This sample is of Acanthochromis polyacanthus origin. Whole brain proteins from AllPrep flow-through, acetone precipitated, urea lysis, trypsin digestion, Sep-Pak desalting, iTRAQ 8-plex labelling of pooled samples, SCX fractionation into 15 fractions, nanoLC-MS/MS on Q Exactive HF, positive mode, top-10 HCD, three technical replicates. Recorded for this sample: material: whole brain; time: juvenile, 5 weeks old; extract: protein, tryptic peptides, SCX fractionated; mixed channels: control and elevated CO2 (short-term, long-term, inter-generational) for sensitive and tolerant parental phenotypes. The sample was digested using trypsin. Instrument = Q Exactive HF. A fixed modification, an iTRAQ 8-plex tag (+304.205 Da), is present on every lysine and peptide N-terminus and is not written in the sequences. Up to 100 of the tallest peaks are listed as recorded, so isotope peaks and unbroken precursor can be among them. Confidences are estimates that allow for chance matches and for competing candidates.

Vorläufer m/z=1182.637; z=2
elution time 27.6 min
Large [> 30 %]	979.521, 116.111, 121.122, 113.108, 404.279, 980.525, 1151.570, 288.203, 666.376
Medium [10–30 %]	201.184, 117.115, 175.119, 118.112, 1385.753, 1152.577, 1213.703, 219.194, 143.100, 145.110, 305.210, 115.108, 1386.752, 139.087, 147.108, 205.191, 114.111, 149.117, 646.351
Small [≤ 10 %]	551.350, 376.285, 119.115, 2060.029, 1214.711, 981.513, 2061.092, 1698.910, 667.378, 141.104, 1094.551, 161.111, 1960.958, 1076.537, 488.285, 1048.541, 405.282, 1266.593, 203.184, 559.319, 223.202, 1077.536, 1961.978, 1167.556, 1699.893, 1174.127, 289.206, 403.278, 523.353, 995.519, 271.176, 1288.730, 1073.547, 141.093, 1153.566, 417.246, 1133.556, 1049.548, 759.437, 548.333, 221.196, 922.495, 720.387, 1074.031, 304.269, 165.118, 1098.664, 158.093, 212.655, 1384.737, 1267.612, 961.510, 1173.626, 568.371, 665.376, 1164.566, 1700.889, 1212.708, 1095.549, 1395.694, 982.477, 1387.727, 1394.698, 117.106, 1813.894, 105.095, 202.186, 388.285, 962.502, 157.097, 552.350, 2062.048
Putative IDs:
1) VFDKDGN[Deamidated]GYISAAELR	very strong
Modified residues: deamidation on N7
Calculated mass: 2363.2582 Da
Intensity explained: 78%
Bonds covered: 15 of 15
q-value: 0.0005
Protein: Calmodulin 1 (A0A3Q1G802)
Species: Acanthochromis polyacanthus
Peak labels: [(175.119, "y1"), (288.203, "y2"), (417.246, "y3"), (488.285, "y4"), (559.319, "y5"), (646.351, "y6"), (759.437, "y7"), (922.495, "y8"), (979.521, "y9"), (1094.551, "y10"), (1151.570, "y11"), (1266.593, "y12"), (1698.910, "y13"), (404.279, "b1"), (551.350, "b2"), (666.376, "b3"), (1098.664, "b4"), (1213.703, "b5"), (1385.753, "b7"), (158.093, "y1-17"), (271.176, "y2-17"), (961.510, "y9-18"), (1076.537, "y10-18"), (1133.556, "y11-18"), (2060.029, "b14-17"), (376.285, "a1"), (523.353, "a2"), (1173.626, "p-18(2+)"), (1174.127, "p-17(2+)"), (548.333, "int. DK"), (720.387, "int. DKDG"), (305.210, "intact tag"), (113.108, "reporter"), (114.111, "reporter"), (115.108, "reporter"), (116.111, "reporter"), (117.106, "reporter"), (117.115, "reporter"), (118.112, "reporter"), (119.115, "reporter"), (121.122, "reporter"), (289.206, "y2 M+1"), (405.282, "b1 M+1"), (552.350, "b2 M+1"), (667.378, "b3 M+1"), (980.525, "y9 M+1"), (1077.536, "y10-18 M+1"), (1095.549, "y10 M+1"), (1152.577, "y11 M+1"), (1214.711, "b5 M+1"), (1386.752, "b7 M+1")]